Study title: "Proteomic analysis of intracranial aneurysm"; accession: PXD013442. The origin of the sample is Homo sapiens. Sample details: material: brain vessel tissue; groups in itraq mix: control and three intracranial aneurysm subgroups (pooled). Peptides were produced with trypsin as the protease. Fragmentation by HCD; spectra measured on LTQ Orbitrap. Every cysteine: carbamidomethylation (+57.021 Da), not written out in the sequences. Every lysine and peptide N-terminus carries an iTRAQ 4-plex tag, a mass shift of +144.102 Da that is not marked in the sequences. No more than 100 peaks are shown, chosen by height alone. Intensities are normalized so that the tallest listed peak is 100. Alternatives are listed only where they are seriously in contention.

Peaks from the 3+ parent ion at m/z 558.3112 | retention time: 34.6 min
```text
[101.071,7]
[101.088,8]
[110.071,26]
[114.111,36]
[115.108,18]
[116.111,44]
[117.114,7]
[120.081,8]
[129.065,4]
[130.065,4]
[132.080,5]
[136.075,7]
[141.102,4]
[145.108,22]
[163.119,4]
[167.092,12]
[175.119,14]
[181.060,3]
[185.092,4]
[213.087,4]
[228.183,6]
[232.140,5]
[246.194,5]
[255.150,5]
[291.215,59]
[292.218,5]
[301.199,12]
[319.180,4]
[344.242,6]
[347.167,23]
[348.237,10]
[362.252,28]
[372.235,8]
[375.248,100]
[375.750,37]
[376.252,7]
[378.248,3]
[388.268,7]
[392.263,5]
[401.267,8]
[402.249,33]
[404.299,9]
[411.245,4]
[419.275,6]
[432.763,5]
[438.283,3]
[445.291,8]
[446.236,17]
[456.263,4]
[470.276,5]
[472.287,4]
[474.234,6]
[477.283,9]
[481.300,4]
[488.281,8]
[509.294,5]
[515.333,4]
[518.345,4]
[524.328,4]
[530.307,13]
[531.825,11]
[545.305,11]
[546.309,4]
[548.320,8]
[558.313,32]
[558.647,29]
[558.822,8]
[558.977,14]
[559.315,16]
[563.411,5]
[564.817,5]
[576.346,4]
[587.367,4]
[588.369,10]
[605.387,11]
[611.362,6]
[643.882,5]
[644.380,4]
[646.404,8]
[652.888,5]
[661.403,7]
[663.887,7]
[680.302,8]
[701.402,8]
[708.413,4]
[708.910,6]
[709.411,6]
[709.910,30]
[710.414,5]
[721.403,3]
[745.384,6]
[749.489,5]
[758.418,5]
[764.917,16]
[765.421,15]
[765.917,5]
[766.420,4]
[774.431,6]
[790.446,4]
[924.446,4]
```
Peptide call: SDVVYTDWKK (firm, 99%)
Mods: only the fixed ones
Chemical formula: C69[13C]9H121N16[15N]3O21
Theoretical neutral mass: 1671.9197 Da
Precursor error: -4.8 ppm
Explained intensity: 48%
Backbone bonds with an ion: 8 of 9
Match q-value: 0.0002
From protein: Alpha-1-acid glycoprotein 1 (ORM1, P02763)
Protein's organism: Homo sapiens
Measured neutral mass: 1671.912 Da
Residues whose order the peaks leave open: Y5-T6
Peaks accounted for: 114.111 -> reporter ion; 115.108 -> reporter ion; 116.111 -> reporter ion; 117.114 -> reporter ion; 136.075 -> immonium Y; 145.108 -> tag ion; 232.140 -> b1; 291.215 -> y1; 292.218 -> y1+i; 347.167 -> b2; 375.248 -> y3^2; 375.750 -> y3^2+i; 376.252 -> y3^2+2i; 432.763 -> y4^2; 446.236 -> b3; 545.305 -> b4; 546.309 -> b4+i; 558.313 -> precursor^3; 558.647 -> precursor^3+i; 558.977 -> precursor^3+2i; 559.315 -> precursor^3+3i; 563.411 -> y2; 564.817 -> y6^2; 663.887 -> y8^2; 721.403 -> y9^2; 749.489 -> y3; 924.446 -> b7